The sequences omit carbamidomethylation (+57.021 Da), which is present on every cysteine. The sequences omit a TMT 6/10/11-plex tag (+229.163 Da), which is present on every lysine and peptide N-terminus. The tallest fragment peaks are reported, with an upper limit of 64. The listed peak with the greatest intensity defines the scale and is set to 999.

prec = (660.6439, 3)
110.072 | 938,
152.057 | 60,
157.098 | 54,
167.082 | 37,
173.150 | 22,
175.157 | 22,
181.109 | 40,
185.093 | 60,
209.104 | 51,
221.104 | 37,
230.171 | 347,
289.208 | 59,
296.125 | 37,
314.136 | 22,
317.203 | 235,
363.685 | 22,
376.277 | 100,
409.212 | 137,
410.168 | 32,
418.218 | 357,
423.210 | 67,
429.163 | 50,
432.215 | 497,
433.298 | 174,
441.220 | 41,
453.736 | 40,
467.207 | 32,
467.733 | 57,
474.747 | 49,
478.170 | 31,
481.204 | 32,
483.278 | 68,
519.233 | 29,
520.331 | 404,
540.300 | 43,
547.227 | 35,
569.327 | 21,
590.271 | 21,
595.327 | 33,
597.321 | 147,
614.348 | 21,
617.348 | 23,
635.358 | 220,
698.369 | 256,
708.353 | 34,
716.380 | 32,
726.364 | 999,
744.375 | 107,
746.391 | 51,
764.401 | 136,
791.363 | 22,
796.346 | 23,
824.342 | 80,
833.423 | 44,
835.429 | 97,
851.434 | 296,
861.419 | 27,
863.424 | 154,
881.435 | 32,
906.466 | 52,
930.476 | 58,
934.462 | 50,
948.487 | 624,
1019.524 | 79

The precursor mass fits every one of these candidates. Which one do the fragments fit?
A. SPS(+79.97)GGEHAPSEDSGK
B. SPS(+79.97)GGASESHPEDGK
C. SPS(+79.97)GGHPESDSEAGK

The answer is A, SPS(+79.97)GGEHAPSEDSGK. Matched b and y ions by option: 12 for A, 3 for B and 5 for C.

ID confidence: very likely
Lower-ranked matches: S(+79.97)PSGGEHAPSEDSGK - long shot
Peaks accounted for under the best match: y1 +K 376.28 | y2 +G 433.30 | y3 +S 520.33 | y4 +D 635.36 | y5 +E 764.40 | y6 +S 851.43 | y7 +P 948.49 | y7++ 474.75 | y8 +A 1019.52 | b1 +S 317.20 | b6 824.34 | b7++ +H 481.20 | y4-H2O 617.35 | y5-H2O 746.39 | y6-H2O 833.42 | y7-H2O 930.48 | b3-H3PO4 483.28 | b4-H3PO4 540.30 | b5-H3PO4 597.32 | b6-H3PO4 726.36 | b7-H3PO4 863.42 | b7-H3PO4++ 432.22 | b8-H3PO4 934.46 | b8-H3PO4++ 467.73 | a1 289.21 | a6 796.35 | internal-PS-CO 157.10 | internal-PS-H2O 167.08 | internal-HA-CO 181.11 | internal-PS 185.09 | internal-HA 209.10 | internal-PSE-H2O 296.13 | internal-PSE 314.14 | internal-PSED 429.16 | imm(H) 110.07 | cleaved tag 230.17